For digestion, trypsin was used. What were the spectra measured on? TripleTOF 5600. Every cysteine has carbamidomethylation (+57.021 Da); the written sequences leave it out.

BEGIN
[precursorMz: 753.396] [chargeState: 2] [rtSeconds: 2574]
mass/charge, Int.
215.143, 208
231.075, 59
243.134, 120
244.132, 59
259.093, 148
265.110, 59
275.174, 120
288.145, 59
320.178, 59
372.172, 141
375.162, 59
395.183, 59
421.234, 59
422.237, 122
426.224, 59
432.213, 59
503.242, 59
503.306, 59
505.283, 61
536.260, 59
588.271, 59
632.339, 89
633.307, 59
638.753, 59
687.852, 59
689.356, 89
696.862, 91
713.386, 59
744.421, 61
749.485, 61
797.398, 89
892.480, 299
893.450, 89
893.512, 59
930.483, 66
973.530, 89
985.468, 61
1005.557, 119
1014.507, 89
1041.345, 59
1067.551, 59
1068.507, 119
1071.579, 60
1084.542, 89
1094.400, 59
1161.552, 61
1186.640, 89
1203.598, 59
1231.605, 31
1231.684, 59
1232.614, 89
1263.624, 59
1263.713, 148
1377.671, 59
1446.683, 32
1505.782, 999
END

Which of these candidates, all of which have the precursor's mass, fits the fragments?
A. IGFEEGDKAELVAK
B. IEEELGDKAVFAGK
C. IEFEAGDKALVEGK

B

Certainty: 99%
Annotation: 275.174 y3; 422.237 y4; 892.480 y9; 1005.557 y10; 1263.624 y12; 632.339 y12++; 696.862 y13++; 243.134 b2; 372.172 b3; 985.468 b9; 1084.542 b10; 1231.605 b11; 687.852 y13-H2O++; 215.143 a2